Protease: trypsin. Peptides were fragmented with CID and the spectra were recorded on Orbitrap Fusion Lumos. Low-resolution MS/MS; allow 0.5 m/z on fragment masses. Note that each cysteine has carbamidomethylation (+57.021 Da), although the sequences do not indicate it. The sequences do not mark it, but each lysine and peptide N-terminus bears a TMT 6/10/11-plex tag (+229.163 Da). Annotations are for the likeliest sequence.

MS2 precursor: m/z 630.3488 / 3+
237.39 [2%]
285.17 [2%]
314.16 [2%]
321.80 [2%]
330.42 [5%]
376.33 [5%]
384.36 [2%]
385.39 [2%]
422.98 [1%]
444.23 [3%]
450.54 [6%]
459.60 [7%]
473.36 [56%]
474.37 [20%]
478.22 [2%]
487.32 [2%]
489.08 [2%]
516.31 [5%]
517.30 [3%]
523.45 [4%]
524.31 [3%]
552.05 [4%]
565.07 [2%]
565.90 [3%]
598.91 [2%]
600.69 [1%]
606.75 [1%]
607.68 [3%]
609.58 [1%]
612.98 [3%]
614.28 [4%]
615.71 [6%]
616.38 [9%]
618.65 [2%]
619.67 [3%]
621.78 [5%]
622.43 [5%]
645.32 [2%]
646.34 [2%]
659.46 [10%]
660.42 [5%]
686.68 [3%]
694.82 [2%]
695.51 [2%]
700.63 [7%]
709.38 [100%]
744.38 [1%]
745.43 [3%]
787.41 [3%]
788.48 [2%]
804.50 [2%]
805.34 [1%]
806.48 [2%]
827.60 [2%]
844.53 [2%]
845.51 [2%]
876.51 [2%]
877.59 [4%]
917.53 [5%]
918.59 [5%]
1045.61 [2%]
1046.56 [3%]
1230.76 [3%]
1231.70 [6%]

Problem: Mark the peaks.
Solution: 376.33 (y1 +K), 473.36 (y2 +P), 659.46 (y3 +W), 330.42 (y3 2+), 787.41 (y4 +Q), 444.23 (b2 +DV), 804.50 (b5 +WSS), 917.53 (b6 +I), 1045.61 (b7 +Q), 523.45 (b7 2+), 552.05 (b8 2+ +G), 1230.76 (b9 +Q), 474.37 (y2 M+1), 660.42 (y3 M+1), 788.48 (y4 M+1)

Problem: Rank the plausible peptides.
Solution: DVWSSIQGQWPK
Estimated confidence: near certain
Could also be: none

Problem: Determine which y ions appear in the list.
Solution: y1, y2, y3 and y4.